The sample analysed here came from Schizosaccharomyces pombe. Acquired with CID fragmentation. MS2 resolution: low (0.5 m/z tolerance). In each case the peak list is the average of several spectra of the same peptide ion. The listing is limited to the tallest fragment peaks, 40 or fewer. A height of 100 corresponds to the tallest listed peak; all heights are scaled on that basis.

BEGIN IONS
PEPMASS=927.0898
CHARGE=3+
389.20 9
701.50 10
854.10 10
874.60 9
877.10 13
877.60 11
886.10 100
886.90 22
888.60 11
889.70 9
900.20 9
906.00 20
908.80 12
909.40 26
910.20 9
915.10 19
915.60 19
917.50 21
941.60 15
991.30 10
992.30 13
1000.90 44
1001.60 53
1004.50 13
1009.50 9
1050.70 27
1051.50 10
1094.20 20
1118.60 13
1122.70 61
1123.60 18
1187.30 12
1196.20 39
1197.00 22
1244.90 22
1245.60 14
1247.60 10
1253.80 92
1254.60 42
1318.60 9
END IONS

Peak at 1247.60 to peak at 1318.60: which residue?
Gap of 71.00 observed, consistent with residue mass 71.04 for alanine (A).

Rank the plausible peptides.
LC[Carbamidomethyl]DFGSVTEPM[Oxidation]HAAENSSEIQALEK - 99%

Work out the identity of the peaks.
389.20 -> y3 or b3; 701.50 -> y6; 877.10 -> y16-H2O++; 886.10 -> y16++; 888.60 -> b16++; 917.50 -> y8; 941.60 -> y17-H2O++; 1000.90 -> y18++; 1004.50 -> y9; 1009.50 -> b9; 1050.70 -> y19++; 1094.20 -> y20++; 1118.60 -> y10; 1122.70 -> y21++; 1187.30 -> b22-H2O++ or y22-H2O++; 1196.20 -> y22++ or b22++; 1247.60 -> y11; 1253.80 -> y23++; 1318.60 -> y12